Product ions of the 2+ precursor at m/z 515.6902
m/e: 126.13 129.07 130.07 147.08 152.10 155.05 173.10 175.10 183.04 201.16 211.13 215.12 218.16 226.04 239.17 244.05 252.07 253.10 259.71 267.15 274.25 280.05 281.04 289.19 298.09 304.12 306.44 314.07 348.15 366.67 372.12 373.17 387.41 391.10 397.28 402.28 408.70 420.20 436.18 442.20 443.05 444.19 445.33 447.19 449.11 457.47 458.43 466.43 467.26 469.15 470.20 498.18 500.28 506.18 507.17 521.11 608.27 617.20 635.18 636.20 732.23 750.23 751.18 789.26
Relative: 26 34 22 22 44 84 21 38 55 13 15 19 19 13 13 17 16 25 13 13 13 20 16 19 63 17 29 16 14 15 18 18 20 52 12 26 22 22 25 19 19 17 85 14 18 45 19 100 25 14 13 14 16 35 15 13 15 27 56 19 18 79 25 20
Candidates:
1. S(ph)LDEDSER | almost certain, 99%
Modified residues: phosphorylation on S1
Precursor error: +0.6 ppm
Protein match: FYVE, RhoGEF and PH domain-containing protein 6 (Fgd6, Q69ZL1)
Location: 1167-1174
Organism: Mus musculus
Observed mass: 1029.366 Da
Fragment ions: 175.10 [y1] | 183.04 [b2-H3PO4] | 253.10 [a2] | 281.04 [b2] | 298.09 [b3-H3PO4] | 304.12 [y2] | 391.10 [y3] | 466.43 [precursor-H3PO4++] | 506.18 [y4] | 507.17 [y4 isotope] | 617.20 [y5-H2O] | 635.18 [y5] | 636.20 [y5 isotope] | 732.23 [y6-H2O] | 750.23 [y6] | 751.18 [y6 isotope]

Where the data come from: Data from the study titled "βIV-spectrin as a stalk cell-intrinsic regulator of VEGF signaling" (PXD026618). Species sampled: Mus musculus. Mass spectrometer used: Orbitrap Fusion Lumos. MS2 resolution: low (0.5 m/z tolerance).